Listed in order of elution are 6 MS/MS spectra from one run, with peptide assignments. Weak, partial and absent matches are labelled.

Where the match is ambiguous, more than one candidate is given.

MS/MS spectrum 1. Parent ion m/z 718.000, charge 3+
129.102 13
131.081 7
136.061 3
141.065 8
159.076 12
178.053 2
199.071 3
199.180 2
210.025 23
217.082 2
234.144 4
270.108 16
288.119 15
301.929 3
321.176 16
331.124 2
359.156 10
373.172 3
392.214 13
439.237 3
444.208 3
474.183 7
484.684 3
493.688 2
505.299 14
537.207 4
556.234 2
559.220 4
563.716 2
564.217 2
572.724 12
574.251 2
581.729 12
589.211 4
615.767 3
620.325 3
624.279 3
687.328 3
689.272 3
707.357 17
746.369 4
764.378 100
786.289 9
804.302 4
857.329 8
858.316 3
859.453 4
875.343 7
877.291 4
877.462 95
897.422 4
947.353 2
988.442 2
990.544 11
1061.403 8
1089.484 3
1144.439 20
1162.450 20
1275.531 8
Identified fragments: 234.144 is y2 +SK, 321.176 is y3 +S, 392.214 is y4 +A, 505.299 is y5 +L, 620.325 is y6 +D, 707.357 is y7 +S, 764.378 is y8 +G, 877.462 is y9 +I, 439.237 is y9++, 990.544 is y10 +I, 897.422 is y17++, 159.076 is b2 +AS, 288.119 is b3 +E, 359.156 is b4 +A, 474.183 is b5 +N[Deamidated], 589.211 is b6 +D, 947.353 is b9 +KN[Deamidated]D, 1061.403 is b10 +N, 1162.450 is b11 +T, 581.729 is b11++, 1275.531 is b12 +I, 129.102 is y1-H2O, 746.369 is y8-H2O, 859.453 is y9-H2O, 141.065 is b2-H2O, 270.108 is b3-H2O, 1144.439 is b11-H2O, 572.724 is b11-H2O++, 131.081 is a2, 199.071 is internal SE-H2O, 217.082 is internal SE, 331.124 is internal DNT, 373.172 is internal IGSD, 444.208 is internal DNTI
Best hit: ASEAN[Deamidated]DKN[Deamidated]DNTIIGSDLASSK
Estimated confidence: very likely
Could also be: ASEAN[Deamidated]DKNDN[Deamidated]TIIGSDLASSK - long shot
Same sequence; the site is what is uncertain.
Intensity explained: 82%
Protein match: Ubiquitin-activating enzyme E1 1 (UBA1, P93028)

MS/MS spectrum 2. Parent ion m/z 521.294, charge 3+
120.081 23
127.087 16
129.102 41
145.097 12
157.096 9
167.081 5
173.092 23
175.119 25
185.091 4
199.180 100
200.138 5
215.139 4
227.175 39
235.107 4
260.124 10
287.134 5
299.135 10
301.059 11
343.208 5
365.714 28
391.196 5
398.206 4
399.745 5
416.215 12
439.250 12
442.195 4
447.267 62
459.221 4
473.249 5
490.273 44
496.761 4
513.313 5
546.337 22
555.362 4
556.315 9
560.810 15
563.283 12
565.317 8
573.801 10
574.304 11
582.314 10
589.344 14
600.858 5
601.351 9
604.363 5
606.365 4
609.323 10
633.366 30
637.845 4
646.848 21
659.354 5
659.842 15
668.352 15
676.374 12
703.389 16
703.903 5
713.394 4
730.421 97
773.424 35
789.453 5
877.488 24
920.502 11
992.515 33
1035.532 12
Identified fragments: 175.119 is y1 +R, 447.267 is y4 +GSK, 546.337 is y5 +V, 633.366 is y6 +S, 730.421 is y7 +P, 365.714 is y7++, 877.488 is y8 +F, 439.250 is y8++, 992.515 is y9 +D, 496.761 is y9++, 560.810 is y10++ +K, 646.848 is y12++ +TA, 703.389 is y13++ +L, 157.096 is b1 +[Carbamyl]-I, 713.394 is y7-NH3, 637.845 is y12-H2O++, 668.352 is b6-NH3, 129.102 is a1, 145.097 is internal TA-CO, 167.081 is internal PS-H2O, 173.092 is internal TA, 185.091 is internal PS, 200.138 is internal AK, 215.139 is internal LT, 391.196 is internal KDF, 416.215 is internal TAKD, 120.081 is imm. F
Best hit: [Carbamyl]-ILTAKDFPSVGSKR
Estimated confidence: toss-up
Could also be: ILTAK[Carbamyl]DFPSVGSKR - long shot; LLTAK[Carbamyl]DFPSVGSKR - long shot

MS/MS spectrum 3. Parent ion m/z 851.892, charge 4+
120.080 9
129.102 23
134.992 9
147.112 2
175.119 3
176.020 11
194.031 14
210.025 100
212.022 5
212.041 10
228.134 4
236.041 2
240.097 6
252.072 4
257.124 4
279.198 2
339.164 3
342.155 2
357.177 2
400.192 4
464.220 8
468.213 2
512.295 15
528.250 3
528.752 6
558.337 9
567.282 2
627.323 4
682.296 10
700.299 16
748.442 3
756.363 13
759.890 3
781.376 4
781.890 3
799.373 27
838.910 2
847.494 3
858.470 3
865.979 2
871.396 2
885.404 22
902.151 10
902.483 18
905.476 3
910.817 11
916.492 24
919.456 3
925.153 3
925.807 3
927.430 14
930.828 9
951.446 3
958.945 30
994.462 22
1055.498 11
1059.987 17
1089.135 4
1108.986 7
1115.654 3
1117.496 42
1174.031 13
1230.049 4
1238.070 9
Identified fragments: 175.119 is y1 +R, 512.295 is y4 +LHS, 627.323 is y5 +D, 756.363 is y6 +E, 871.396 is y7 +D, 885.404 is y15++, 958.945 is y16++ +F, 994.462 is y17++ +A, 1059.987 is y18++ +M, 1117.496 is y19++ +D, 1174.031 is y20++ +I, 1238.070 is y21++ +Q, 342.155 is b3 +GFH, 700.299 is b7, 799.373 is b8 +V, 400.192 is b8++, 927.430 is b9 +Q, 464.220 is b9++, 1055.498 is b10 +Q, 528.250 is b10++, 1108.986 is y19-NH3++, 682.296 is b7-H2O, 228.134 is internal VQ, 257.124 is internal QQ, 357.177 is internal QID, 120.080 is imm. F, 528.752 is b10++ 13C
Best hit: GFHGDSVVQQIDMAFGNSNRQEIDEDLHSR via the M+3 peak
Estimated confidence: near certain
Intensity explained: 49%

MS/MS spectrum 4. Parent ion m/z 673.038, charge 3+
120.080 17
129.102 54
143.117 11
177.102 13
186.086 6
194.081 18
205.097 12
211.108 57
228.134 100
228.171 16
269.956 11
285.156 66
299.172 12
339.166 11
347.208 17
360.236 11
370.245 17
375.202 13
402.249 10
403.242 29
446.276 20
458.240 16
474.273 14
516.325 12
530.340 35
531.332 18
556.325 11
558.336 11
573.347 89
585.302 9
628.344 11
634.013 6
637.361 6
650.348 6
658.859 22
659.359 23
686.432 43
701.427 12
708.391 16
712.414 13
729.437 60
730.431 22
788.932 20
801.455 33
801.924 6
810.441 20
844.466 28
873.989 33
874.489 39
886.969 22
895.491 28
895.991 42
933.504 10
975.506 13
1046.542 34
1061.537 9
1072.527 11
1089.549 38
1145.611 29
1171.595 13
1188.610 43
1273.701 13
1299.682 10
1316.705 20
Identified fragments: no assignments
Best hit: none found

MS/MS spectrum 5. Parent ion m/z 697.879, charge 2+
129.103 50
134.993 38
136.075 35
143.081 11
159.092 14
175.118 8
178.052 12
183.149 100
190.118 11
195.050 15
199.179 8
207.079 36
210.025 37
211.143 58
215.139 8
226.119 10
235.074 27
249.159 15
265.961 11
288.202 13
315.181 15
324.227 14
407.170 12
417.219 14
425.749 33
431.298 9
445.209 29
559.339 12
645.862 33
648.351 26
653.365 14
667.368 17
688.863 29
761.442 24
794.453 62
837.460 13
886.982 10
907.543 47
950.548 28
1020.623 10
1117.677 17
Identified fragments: 794.453 is y6, 907.543 is y7 +L, 1020.623 is y8 +I, 1117.677 is y9 +P, 559.339 is y9++, 129.103 is y1-H2O, 688.863 is precursor-H2O++, 324.227 is internal PIL, 407.170 is internal GYW, 136.075 is imm. Y, 159.092 is imm. W
Best hit: [Carbamyl]-M[Oxidation]SPILGYWKIK
Estimated confidence: long shot
Could also be: M[Oxidation]SPILGYWK[Carbamyl]IK - long shot
Same sequence; the site is what is uncertain.

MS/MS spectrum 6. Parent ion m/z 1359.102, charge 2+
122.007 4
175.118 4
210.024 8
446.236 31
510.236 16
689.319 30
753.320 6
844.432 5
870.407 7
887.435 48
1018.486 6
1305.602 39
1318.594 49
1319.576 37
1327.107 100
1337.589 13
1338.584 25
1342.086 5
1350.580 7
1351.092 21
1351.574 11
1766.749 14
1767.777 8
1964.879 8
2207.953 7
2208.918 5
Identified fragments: 175.118 is y1 +R, 510.236 is y4 +STM[Oxidation], 753.320 is y6 +QD, 887.435 is b8, 1018.486 is b9 +M, 1964.879 is b17, 2207.953 is b19 +QD, 446.236 is y4-CH4SO, 689.319 is y6-CH4SO, 870.407 is b8-NH3, 1327.107 is precursor-CH4SO++, 1350.580 is precursor-NH3++, 1351.092 is precursor-NH3++ 13C
Best hit: [Carbamyl]-TVAGPRFDMPGFVWNMDQDSTM[Oxidation]R
Estimated confidence: long shot

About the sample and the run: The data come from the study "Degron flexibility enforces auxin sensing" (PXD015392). The specimen is from Arabidopsis thaliana. In vitro reconstitution of auxin-triggered, SCF-TIR1-dependent ubiquitylation of the Arabidopsis AUX/IAA proteins IAA7 and IAA12, analysed by LC-MS to map ubiquitylated lysines. Related experiments use DSBU crosslinking mass spectrometry of TIR1-AUX/IAA complexes with and without auxin. Peptides were produced with trypsin as the protease. The instrument in this experiment was Q Exactive Plus.